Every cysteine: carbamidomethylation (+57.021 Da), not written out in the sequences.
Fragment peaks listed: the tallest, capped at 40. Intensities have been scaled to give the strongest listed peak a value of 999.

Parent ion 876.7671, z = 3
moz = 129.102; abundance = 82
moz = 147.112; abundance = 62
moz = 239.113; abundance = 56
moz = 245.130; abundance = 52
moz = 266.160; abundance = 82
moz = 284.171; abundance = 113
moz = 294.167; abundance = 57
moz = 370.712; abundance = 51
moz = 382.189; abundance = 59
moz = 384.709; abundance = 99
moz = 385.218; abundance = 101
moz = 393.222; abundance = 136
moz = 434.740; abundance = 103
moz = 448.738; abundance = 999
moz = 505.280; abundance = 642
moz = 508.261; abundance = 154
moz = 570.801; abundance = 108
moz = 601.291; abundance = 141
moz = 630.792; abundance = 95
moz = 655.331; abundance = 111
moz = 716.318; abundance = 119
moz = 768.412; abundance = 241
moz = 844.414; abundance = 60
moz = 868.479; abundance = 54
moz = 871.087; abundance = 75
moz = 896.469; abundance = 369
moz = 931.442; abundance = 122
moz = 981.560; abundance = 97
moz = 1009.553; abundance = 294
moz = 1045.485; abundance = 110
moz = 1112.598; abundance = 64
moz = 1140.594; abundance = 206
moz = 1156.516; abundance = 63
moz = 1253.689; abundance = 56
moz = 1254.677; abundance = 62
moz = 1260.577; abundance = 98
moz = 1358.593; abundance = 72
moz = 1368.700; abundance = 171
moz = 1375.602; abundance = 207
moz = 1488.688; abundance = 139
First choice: HRVDFLQLMIDSQNSKDSETHK
Confidence: firm
Alternative assignments: none in contention
Modifications: none
Molecular formula: C111H178N34O38S
Monoisotopic mass: 2627.2762 Da
Precursor error: +1.2 ppm
Intensity explained: 91%
Cleavages seen: 17 of 21
From protein: Cytochrome P450 3A7 (CYP3A7, P24462)
Position in protein: 267-288
Protein's organism: Homo sapiens
Marked peaks:
ion	m/z
y1+	147.11
y2+	284.17
y3+	385.22
y5+	601.29
y6+	716.32
y7+	844.41
y8+	931.44
y9+	1045.49
y11+	1260.58
y11++	630.79
y12+	1375.60
y13+	1488.69
b2+	294.17
b4+	508.26
b5+	655.33
b6+	768.41
b6++	384.71
b7+	896.47
b7++	448.74
b8+	1009.55
b8++	505.28
b9+	1140.59
b9++	570.80
b11+	1368.70
y1-H2O+	129.10
y2-H2O+	266.16
y10-NH3+	1156.52
a7+	868.48
a8+	981.56
a9+	1112.60
precursor-NH3+++	871.09
internal-TH	239.11
internal-LM	245.13

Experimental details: Derived from Homo sapiens. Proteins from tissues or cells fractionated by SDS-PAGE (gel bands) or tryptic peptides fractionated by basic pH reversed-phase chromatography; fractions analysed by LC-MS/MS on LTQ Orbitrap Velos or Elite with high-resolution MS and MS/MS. Experimental condition: clinical group: histologically normal; time: fetal; material: liver; extract: basic reversed-phase peptide fractionation; method: basic reversed-phase fractionation, LTQ Orbitrap Elite; fraction: 02. Protein cleavage by trypsin. Peptide fragmentation: HCD.